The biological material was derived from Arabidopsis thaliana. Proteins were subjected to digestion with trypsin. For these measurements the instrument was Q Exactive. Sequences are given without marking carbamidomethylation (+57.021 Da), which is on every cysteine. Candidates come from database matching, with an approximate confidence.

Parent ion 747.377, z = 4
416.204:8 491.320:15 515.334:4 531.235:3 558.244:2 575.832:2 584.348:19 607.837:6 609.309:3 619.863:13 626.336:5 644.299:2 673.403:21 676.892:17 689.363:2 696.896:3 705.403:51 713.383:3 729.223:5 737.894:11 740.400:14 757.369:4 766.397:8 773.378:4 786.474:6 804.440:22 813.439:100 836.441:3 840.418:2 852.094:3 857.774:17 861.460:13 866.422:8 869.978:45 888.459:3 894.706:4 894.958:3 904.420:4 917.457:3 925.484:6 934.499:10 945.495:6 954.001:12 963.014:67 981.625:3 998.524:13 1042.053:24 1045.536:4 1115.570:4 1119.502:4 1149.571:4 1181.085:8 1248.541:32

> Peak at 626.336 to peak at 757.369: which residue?
Taking the difference yields 131.033, in agreement with methionine (M), residue mass 131.040.

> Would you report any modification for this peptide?
Yes, the peptide has oxidation on M8.

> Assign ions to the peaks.
y8: 981.625
y8++: 491.320
y10++: 584.348
y11++: 619.863
y12++: 676.892
y13++: 705.403
y15++: 813.439
y16++: 869.978
y17++: 934.499
y18++: 963.014
y19++: 998.524
y20++: 1042.053
y21++: 1115.570
y22++: 1181.085
y24+++: 857.774
b4: 416.204
b6: 626.336
b7: 757.369
b8: 904.420
b11: 1119.502
b12: 1248.541
y10-NH3++: 575.832
y13-NH3++: 696.896
y14-NH3++: 740.400
y15-H2O++: 804.440
y16-NH3++: 861.460
y17-H2O++: 925.484
y18-H2O++: 954.001
b6-NH3: 609.309

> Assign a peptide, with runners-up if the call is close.
MGINPIMM(ox)SAGELESGNAGEPAKLIRQR (confidence 95%) or MGINPIM(ox)MSAGELESGNAGEPAKLIRQR (confidence 5%)
The site of the modification is ambiguous.

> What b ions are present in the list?
b4, b6, b7, b8, b11 and b12.